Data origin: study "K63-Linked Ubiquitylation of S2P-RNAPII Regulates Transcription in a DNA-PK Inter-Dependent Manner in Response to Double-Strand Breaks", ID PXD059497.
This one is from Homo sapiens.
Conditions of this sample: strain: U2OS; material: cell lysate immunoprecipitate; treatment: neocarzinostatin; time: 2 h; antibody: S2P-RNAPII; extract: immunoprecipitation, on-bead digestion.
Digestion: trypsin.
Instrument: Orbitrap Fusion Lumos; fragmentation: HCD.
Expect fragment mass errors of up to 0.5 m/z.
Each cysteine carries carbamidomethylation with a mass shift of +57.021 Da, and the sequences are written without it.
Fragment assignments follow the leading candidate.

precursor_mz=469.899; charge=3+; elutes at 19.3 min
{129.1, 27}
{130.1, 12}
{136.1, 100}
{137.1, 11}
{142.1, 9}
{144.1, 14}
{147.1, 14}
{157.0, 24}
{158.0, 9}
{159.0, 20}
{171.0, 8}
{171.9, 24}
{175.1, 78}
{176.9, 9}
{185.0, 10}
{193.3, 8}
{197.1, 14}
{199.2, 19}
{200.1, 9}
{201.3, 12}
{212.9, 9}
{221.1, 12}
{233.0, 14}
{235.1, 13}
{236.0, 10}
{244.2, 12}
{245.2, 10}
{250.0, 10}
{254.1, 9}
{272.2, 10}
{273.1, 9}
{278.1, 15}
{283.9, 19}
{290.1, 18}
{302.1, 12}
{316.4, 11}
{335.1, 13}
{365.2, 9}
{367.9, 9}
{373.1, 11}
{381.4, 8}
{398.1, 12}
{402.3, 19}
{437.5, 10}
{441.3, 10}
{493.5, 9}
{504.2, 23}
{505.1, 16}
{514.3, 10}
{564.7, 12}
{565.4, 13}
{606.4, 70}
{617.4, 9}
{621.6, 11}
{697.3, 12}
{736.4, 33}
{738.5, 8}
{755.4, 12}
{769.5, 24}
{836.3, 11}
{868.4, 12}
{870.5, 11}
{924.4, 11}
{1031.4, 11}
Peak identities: y1 +R 175.1, y3 +EH 441.3, y7 924.4, b2 +DR 272.2, b7 868.4, b10^2+ +VEH 617.4, b2-18 254.1, b6-18 736.4, a2 244.2
Sequence: DRDPNRNVEHR - tentative
Precursor neutral mass: 1406.675 Da